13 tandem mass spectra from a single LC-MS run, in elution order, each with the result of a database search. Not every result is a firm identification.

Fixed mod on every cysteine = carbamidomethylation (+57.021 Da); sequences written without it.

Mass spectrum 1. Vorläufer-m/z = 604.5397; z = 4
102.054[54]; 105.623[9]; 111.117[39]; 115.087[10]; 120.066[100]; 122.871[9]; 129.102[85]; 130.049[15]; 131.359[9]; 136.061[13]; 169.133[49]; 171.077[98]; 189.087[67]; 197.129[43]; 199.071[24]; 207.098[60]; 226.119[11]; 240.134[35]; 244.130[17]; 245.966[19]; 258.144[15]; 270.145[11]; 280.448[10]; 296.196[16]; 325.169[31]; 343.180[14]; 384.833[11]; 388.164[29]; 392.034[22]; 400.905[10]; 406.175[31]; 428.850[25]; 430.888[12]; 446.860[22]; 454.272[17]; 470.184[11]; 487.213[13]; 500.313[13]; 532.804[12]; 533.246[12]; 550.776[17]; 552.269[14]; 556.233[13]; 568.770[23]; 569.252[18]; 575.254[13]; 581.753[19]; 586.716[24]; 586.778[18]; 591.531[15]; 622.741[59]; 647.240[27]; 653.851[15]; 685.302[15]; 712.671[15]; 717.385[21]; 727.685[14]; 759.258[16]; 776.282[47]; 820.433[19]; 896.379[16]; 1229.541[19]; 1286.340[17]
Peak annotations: 120.07 y1, 207.10 y2, 717.39 y7, 820.43 y15^2+, 244.13 b2, 487.21 b4, 647.24 b5, 776.28 b6, 1229.54 b10, 102.05 y1-H2O, 189.09 y2-H2O, 226.12 b2-H2O, 470.18 b4-NH3, 759.26 b6-NH3, 296.20 internal PVV
Match: KDENCEPVEKPEDKSQPVVST
How sure: 90%
Species: Mus musculus; Order not shown by the fragments: K1-D2, E3-N4, P7-K10, P11-K14, S15-V19

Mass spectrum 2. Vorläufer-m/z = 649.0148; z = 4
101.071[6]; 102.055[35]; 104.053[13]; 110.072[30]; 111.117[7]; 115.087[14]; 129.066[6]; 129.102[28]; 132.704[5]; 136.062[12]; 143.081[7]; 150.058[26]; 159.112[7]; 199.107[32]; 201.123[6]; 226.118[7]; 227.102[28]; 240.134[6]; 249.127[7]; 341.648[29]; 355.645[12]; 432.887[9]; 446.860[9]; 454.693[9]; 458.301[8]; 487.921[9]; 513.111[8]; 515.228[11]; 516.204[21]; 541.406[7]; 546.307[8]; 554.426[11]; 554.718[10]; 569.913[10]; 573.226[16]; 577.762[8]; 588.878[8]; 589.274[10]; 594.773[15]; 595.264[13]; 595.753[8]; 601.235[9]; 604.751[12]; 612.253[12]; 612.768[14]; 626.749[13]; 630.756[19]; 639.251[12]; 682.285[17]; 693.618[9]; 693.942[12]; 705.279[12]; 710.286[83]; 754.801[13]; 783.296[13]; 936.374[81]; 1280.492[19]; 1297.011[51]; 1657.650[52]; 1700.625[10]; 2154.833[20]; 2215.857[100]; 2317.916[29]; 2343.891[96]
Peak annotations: 150.06 y1, 249.13 y2, 515.23 y4, 1657.65 y13, 516.20 b4, 573.23 b5, 710.29 b6, 355.65 b6^2+, 936.37 b8, 639.25 b11^2+, 693.62 b17^3+, 2215.86 b18, 682.29 a6, 102.06 immonium E, 104.05 immonium M, 110.07 immonium H
Match: DREDGHPEPEDEEEEREHEVM
How sure: 90%
Species: Mus musculus; Order not shown by the fragments: D1-D4, P7-E8, P9-D11, E12-E17

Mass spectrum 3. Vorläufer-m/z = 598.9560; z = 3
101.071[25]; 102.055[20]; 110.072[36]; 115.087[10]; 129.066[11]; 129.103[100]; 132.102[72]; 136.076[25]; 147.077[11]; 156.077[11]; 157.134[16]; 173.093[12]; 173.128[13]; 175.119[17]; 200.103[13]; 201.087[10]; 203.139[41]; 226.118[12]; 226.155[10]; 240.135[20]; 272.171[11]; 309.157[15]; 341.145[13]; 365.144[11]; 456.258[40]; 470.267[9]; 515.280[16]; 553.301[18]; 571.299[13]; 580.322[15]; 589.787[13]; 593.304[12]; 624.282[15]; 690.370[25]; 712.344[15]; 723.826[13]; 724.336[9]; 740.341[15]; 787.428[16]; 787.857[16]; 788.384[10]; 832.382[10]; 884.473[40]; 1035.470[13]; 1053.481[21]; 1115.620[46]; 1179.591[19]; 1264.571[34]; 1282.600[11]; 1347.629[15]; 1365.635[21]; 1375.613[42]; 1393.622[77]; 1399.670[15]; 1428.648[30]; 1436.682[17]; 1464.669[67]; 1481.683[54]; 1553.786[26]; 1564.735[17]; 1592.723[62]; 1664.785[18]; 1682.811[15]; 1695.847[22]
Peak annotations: 132.10 y1, 203.14 y2, 201.09 b2, 571.30 b5, 1053.48 b9, 1393.62 b12, 1464.67 b13, 1592.72 b14, 832.38 b15^2+, 553.30 b5-H2O, 1035.47 b9-H2O, 624.28 b11-H2O^2+, 1375.61 b12-H2O, 723.83 b13-H2O^2+, 787.86 b14-H2O^2+, 102.06 a1, 173.09 a2, 1365.64 a12, 341.15 internal PDQ, 101.07 immonium Q, 110.07 immonium H
Match: EAEKLESEHPDQAQAI
How sure: 90%
Species: Mus musculus; Order not shown by the fragments: E1-A2, E3-L5, E6-H9, P10-Q12

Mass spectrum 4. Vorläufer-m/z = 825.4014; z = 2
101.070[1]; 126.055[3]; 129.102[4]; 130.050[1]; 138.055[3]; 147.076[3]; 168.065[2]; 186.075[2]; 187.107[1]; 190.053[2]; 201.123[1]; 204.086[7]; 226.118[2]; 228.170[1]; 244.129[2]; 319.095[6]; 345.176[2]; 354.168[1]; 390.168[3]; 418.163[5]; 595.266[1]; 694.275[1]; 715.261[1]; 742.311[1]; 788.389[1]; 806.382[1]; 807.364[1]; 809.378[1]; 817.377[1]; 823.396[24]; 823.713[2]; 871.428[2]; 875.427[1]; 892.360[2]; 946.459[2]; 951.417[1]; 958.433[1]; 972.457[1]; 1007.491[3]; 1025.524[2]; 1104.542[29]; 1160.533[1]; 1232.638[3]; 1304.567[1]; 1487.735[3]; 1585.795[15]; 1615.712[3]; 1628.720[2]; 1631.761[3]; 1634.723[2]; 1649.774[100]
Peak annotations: 1007.49 y10, 1104.54 y11, 1232.64 y12, 190.05 b1, 319.10 b2, 418.16 b3, 1487.74 b13, 354.17 b3-CH4SO, 390.17 a3, 101.07 immonium Q
Match: [Acetyl]-M[Oxidation]EVKPPPGRPQPDSG
How sure: 90%
Species: Mus musculus; Order not shown by the fragments: P6-D13, S14-G15

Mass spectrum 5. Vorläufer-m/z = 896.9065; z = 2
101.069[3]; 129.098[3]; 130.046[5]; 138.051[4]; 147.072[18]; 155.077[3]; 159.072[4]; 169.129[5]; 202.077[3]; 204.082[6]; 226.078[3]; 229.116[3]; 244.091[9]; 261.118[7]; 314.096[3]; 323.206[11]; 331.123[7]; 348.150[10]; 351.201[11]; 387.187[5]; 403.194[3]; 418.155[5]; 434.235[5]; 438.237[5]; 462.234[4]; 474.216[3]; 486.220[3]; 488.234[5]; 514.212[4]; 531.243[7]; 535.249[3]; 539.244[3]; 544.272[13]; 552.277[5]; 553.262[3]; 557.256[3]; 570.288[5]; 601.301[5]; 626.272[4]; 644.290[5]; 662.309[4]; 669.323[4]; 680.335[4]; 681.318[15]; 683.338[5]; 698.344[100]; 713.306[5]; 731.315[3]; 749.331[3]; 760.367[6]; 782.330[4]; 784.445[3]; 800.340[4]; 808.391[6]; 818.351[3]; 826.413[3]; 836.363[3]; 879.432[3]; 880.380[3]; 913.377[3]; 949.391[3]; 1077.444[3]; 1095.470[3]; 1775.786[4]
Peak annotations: 261.12 y2, 348.15 y3, 544.27 y5, 601.30 y6, 698.34 y7, 826.41 y8, 387.19 b4, 474.22 b5, 662.31 b7, 749.33 b8, 836.36 b9, 1095.47 b11, 244.09 y2-NH3, 331.12 y3-NH3, 680.34 y7-H2O, 681.32 y7-NH3, 808.39 y8-H2O, 557.26 b6-H2O, 644.29 b7-H2O, 731.32 b8-H2O, 818.35 b9-H2O, 949.39 b10-H2O, 1077.44 b11-H2O, 351.20 internal PGPV, 438.24 internal PGPVS, 552.28 internal PGPVSN
Match: SALDSTSSSMQPGPVSNQ
How sure: 99%
Species: Mus musculus; Order not shown by the fragments: S1-D4, T6-S7, P14-V15, N17-Q18

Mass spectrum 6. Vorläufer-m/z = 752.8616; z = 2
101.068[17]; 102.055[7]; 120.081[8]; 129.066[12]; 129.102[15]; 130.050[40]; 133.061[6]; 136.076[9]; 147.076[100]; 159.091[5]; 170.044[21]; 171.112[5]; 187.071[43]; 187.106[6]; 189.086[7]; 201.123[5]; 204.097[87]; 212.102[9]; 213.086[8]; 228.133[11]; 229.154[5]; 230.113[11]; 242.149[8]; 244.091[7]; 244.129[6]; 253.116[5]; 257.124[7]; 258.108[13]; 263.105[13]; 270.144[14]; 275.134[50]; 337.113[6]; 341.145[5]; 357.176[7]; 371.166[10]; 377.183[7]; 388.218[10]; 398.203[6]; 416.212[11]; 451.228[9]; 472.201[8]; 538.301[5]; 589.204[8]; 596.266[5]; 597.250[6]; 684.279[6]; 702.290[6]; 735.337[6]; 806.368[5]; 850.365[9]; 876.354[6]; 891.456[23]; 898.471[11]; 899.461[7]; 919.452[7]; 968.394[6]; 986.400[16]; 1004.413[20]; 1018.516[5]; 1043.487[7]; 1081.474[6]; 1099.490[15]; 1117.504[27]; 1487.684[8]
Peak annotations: 147.08 y1, 204.10 y2, 275.13 y3, 388.22 y4, 189.09 b2, 416.21 b4, 876.35 b8, 1004.41 b9, 1117.50 b10, 129.07 y1-H2O, 130.05 y1-NH3, 187.07 y2-NH3, 257.12 y3-H2O, 258.11 y3-NH3, 270.14 b3-H2O, 398.20 b4-H2O, 986.40 b9-H2O, 1099.49 b10-H2O, 187.11 internal SV, 212.10 internal QT-H2O, 228.13 internal VQ, 230.11 internal QT, 242.15 internal QL, 244.09 internal DQ, 357.18 internal DQL, 472.20 internal DDQL, 102.06 immonium E
Match: TSVQTEDDQLIAGQ
How sure: 99%
Order not shown by the fragments: T1-S2, V3-Q4, T5-D8

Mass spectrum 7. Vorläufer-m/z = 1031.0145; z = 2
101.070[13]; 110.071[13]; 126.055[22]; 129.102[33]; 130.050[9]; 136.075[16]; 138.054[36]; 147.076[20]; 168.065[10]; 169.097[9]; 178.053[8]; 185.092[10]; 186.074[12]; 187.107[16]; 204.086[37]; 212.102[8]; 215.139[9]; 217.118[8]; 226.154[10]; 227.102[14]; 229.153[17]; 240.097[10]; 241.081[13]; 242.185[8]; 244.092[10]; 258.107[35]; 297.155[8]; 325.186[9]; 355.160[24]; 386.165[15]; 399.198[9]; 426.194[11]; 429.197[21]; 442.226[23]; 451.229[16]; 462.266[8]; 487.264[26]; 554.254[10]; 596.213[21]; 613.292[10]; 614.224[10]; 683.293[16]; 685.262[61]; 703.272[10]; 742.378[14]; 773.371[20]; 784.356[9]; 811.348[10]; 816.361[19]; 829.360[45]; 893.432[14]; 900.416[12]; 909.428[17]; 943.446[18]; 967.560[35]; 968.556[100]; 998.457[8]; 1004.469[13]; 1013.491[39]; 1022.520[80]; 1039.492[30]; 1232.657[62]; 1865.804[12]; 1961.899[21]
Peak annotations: 147.08 y1, 829.36 y7, 1039.49 y9, 613.29 b6, 909.43 b9, 1022.52 b10, 1232.66 b12, 130.05 y1-NH3, 258.11 y2-H2O, 386.17 y3-H2O, 811.35 y7-H2O, 169.10 b2-NH3, 297.16 internal PQA, 355.16 internal PEQ, 426.19 internal PEQA, 554.25 internal PEQAQ, 683.29 internal PEQAQE, 101.07 immonium Q
Match: KGSPDQPQALPLPEQAQEQ
How sure: 90%
Species: Mus musculus; Order not shown by the fragments: K1-Q6, P7-A9, P11-L12, P13-E18

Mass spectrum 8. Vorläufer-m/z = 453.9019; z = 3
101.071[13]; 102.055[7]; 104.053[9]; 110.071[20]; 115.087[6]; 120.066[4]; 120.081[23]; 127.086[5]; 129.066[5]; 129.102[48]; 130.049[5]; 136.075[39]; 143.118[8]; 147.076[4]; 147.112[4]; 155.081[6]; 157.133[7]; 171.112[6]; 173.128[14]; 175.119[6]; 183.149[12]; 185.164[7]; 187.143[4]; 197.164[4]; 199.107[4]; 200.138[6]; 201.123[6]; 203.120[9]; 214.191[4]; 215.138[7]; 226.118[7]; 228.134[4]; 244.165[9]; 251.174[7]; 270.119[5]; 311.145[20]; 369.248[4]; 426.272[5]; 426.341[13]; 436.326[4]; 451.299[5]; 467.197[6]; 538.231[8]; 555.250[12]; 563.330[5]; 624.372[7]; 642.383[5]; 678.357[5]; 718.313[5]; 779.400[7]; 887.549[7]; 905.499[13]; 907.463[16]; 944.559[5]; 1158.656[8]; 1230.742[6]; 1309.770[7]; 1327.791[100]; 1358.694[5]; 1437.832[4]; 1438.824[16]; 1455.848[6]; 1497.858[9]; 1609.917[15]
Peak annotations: 270.12 y2, 555.25 y5, 718.31 y6, 642.38 b6, 538.23 y5-NH3, 426.27 b4-H2O, 624.37 b6-H2O, 214.19 a2, 110.07 immonium H, 136.08 immonium Y
Match: KLTTPTYGDLNH
How sure: 90%
Order not shown by the fragments: K1-T6, G8-L10, N11-H12

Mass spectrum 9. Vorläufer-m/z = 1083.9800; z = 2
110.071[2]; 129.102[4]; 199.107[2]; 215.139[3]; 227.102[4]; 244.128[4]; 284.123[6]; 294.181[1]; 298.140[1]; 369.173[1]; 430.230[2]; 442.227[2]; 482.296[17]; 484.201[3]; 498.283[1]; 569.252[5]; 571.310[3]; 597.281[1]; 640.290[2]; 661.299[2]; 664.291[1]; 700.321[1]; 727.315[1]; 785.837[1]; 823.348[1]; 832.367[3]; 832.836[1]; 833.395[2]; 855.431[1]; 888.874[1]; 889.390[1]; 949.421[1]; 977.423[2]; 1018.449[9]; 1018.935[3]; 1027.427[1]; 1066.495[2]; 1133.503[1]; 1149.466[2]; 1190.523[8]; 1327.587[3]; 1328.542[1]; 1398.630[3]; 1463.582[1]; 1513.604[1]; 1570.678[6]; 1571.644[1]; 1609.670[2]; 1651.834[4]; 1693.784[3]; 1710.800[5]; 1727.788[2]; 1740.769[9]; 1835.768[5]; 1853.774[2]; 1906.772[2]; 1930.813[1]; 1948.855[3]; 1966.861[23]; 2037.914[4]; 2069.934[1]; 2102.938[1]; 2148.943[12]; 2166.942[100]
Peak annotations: 1133.50 y11, 1190.52 y12, 1327.59 y13, 664.29 y13^2+, 1398.63 y14, 1570.68 y16, 785.84 y16^2+, 1740.77 y18, 1966.86 y20, 2037.91 y21, 298.14 b3, 484.20 b5, 597.28 b6, 977.42 b10, 1149.47 b12, 832.37 b17^2+, 1018.45 b21^2+, 1948.86 y20-H2O, 823.35 b17-H2O^2+, 2166.94 precursor, 284.12 internal PEG, 569.25 internal PEGLGD, 110.07 immonium H
Match: [Acetyl]-SAPEGLGDAHGDADRGDLSGDL
How sure: 99%
Species: Mus musculus; Order not shown by the fragments: G7-D8, A13-D17, L18-D21

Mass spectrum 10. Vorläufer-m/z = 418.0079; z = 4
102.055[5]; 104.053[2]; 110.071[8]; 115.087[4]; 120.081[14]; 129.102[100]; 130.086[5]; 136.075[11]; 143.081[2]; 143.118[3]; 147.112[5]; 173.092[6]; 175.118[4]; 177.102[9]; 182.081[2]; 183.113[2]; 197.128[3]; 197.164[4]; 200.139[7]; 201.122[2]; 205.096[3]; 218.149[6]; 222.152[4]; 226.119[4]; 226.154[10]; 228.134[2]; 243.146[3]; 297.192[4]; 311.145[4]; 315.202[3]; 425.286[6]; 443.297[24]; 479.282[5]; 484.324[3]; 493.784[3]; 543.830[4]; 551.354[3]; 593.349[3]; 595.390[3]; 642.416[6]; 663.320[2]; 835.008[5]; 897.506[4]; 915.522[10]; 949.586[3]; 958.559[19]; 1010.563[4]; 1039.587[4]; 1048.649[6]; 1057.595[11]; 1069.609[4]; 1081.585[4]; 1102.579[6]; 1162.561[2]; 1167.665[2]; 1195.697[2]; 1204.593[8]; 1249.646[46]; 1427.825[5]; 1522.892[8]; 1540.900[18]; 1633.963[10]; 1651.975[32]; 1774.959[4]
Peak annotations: 147.11 y1, 218.15 y2, 443.30 y4, 222.15 y4^2+, 915.52 y9, 493.78 y10^2+, 1057.60 y11, 593.35 y12^2+, 1427.83 y14, 1540.90 y15, 484.32 b4, 1522.89 b15, 129.10 y1-H2O, 130.09 y1-NH3, 200.14 y2-H2O, 201.12 y2-NH3, 425.29 y4-H2O, 897.51 y9-H2O, 1039.59 y11-H2O, 595.39 b5-NH3, 1010.56 b10-NH3, 1081.59 b11-NH3, 835.01 precursor^2+, 297.19 internal AKP, 102.06 immonium E
Match: KLNKKAASGEAKPKAK
How sure: 99%
Order not shown by the fragments: N3-K4, S8-K12, P13-K14

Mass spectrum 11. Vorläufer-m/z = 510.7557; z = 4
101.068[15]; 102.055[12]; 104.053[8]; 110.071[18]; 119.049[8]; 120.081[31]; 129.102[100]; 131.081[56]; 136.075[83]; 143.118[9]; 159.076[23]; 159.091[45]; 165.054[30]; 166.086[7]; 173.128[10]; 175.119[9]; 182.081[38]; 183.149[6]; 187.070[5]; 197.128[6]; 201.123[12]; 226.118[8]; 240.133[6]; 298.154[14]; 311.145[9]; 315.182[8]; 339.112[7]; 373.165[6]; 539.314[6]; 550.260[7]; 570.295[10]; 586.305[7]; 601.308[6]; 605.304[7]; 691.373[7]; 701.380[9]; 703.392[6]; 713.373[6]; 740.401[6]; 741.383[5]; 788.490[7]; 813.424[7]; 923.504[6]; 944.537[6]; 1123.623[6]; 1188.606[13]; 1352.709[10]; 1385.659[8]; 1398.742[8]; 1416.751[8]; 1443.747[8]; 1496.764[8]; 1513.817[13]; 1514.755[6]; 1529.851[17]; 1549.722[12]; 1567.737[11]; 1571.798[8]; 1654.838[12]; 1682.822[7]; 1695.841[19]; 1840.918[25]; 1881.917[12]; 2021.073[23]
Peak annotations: 182.08 y1, 1567.74 y13, 1695.84 y14, 1881.92 y15, 159.08 b2, 601.31 b5, 1443.75 b12, 1571.80 b13, 1549.72 y13-H2O, 713.37 b12-H2O^2+, 1682.82 b14-H2O, 1840.92 b16-H2O, 131.08 a2, 102.06 immonium E, 104.05 immonium M, 136.08 immonium Y, 159.09 immonium W
Match: SAWKQMGEQRKLQEGTY
How sure: 90%
Order not shown by the fragments: S1-A2, M6-L12, E14-T16

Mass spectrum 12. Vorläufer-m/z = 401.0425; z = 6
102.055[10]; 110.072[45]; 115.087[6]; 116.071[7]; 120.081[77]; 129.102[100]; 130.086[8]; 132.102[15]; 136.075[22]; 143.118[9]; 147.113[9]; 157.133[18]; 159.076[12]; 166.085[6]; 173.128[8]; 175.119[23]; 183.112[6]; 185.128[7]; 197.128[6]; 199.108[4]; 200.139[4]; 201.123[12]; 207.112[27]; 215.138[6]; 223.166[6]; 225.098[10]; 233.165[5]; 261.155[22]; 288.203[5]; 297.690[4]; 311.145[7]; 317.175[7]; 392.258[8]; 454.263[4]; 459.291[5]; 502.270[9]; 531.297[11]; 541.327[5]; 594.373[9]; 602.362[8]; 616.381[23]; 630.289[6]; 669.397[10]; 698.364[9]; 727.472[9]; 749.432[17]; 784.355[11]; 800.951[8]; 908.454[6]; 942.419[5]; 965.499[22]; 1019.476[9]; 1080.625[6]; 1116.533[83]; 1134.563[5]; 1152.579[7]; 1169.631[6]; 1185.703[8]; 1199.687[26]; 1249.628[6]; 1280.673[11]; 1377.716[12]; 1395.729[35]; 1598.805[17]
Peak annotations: 147.11 y1, 1169.63 y10, 1395.73 y12, 698.36 y12^2+, 159.08 b2, 129.10 y1-H2O, 130.09 y1-NH3, 594.37 y5-H2O, 297.69 y5-H2O^2+, 1280.67 y11-H2O, 1377.72 y12-H2O, 102.06 immonium E, 110.07 immonium H, 120.08 immonium F
Match: SALNFRETSPEQRGSEVHTKK
How sure: 60%

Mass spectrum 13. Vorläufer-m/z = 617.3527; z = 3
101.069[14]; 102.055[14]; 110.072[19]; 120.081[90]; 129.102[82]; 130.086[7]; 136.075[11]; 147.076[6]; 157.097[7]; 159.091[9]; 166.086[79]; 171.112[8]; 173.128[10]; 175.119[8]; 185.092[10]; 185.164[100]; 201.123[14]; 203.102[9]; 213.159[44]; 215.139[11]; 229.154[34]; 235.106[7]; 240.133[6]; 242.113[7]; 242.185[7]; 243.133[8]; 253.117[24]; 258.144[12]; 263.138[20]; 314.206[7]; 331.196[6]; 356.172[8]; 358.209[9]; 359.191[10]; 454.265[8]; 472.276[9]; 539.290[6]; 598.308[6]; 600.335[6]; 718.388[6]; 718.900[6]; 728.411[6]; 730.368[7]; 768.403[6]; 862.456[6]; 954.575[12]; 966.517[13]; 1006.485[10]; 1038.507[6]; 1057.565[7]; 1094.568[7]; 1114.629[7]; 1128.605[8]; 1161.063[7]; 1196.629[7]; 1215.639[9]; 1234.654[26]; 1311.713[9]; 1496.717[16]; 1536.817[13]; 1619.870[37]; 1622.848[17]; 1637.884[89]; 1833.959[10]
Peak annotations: 166.09 y1, 253.12 y2, 1038.51 y11, 718.39 y15^2+, 1536.82 y16, 1637.88 y17, 213.16 b2, 314.21 b3, 472.28 b5, 235.11 y2-H2O, 1619.87 y17-H2O, 454.27 b5-H2O, 185.16 a2, 129.10 internal GV-CO, 157.10 internal GV, 173.13 internal VT-CO, 185.09 internal TT-H2O, 201.12 internal VT, 203.10 internal TT, 240.13 internal TGV-H2O, 242.19 internal LK, 258.14 internal TGV, 358.21 internal KQT, 359.19 internal VTTG, 101.07 immonium Q, 120.08 immonium F
Match: LVTTGVLKQTKGVGASGSF
How sure: 90%
Order not shown by the fragments: L1-V2, V6-K8, Q9-G17

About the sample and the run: The specimen is from Mus musculus. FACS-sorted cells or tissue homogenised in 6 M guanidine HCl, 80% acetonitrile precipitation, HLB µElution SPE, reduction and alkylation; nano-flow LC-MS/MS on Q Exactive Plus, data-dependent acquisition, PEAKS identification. Was there a digestion step? No, the peptides were measured without protease treatment.